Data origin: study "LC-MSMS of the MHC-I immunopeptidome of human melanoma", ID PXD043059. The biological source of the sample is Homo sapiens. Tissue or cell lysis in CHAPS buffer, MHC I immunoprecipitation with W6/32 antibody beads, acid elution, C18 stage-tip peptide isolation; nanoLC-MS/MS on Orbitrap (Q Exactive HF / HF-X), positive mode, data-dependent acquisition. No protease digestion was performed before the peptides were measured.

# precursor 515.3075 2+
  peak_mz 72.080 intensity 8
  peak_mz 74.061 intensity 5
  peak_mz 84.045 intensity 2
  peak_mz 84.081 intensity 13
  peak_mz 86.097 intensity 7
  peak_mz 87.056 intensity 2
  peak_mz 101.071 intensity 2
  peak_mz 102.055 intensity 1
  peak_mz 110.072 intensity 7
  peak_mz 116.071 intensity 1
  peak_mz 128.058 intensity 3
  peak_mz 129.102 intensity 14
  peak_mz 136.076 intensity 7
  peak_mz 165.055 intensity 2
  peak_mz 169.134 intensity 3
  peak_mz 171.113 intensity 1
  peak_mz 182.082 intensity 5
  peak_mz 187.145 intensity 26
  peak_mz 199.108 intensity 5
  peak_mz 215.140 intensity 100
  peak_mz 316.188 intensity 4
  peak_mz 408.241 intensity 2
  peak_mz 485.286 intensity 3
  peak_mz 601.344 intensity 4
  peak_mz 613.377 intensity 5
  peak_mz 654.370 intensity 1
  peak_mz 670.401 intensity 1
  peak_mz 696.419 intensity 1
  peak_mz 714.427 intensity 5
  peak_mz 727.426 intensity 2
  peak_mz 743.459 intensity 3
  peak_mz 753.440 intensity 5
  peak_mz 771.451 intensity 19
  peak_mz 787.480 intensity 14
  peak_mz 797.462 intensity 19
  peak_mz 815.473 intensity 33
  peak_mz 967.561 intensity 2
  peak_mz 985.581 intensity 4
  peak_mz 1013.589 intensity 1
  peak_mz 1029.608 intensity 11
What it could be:
* TLNRKTTPV | 0.90
* TKARSGITPV | 0.05
Another sequence also explains some of the peaks.
Elemental formula: C44H80N14O14
Theoretical neutral mass: 1028.5978 Da
Precursor error: +2.5 ppm
Bond coverage: 5 of 8
Organism: Homo sapiens
Neutral mass: 1028.600 Da
Interpreted peaks, taking the likeliest candidate: 215.140 (b_2) | 815.473 (b_7) | 187.145 (a_2) | 797.462 (b_7-H2O) | 787.480 (a_7) | 84.081 (immonium K-NH3) | 1029.608 (precursor) | 72.080 (immonium V) | 86.097 (immonium L/I) | 199.108 (int(TP)) | 714.427 (b_6) | 613.377 (b_5) | 74.061 (a_1) | 316.188 (y_3) | 485.286 (b_4) | 408.241 (b_7++) | 87.056 (immonium N) | 171.113 (int(TP-CO)) | 696.419 (b_6-H2O)